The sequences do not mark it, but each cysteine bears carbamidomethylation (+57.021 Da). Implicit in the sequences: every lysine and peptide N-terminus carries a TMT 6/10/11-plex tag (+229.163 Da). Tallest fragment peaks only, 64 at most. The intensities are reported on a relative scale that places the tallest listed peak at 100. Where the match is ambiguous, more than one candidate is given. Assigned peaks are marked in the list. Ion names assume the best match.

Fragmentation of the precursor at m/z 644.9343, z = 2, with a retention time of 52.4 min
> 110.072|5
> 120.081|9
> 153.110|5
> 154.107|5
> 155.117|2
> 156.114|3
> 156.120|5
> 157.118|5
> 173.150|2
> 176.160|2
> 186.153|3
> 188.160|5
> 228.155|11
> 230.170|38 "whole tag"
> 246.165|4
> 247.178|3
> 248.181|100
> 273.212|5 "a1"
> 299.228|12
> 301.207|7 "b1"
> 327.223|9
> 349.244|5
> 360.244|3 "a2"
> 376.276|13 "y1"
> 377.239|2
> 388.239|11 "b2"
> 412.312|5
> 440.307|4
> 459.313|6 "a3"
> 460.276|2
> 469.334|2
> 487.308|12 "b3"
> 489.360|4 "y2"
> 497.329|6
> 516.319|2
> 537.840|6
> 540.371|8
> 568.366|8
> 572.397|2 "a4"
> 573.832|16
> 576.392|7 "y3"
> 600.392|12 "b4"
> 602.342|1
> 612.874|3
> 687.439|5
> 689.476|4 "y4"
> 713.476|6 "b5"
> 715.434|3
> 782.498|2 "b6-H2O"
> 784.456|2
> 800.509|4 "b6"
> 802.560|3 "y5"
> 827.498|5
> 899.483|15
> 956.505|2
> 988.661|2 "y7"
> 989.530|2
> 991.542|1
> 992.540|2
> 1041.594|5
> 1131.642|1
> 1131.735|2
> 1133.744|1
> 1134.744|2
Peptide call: ASVLLSLK, 0.99
Elemental formula: C54[13C]8H111N11[15N]2O15
Monoisotopic mass: 1287.8532 Da
Error: +0.7 ppm
Matched intensity: 31%
Cleavages seen: 7 of 7
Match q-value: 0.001
Neutral mass: 1287.854 Da
Residues the ladder does not order: none

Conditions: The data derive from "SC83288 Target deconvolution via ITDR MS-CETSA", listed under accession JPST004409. Source species: Plasmodium falciparum. Experimental condition: run type: fraction series; material: live cells; treatment: SC83288 dose series and vehicle (DMSO); thermal challenge temperature: 37 °C; TMT channels: 10-point SC83288 concentration range and DMSO; fraction: 8. The sample was digested using trypsin. For these measurements the instrument was Q Exactive and fragmentation was done by HCD.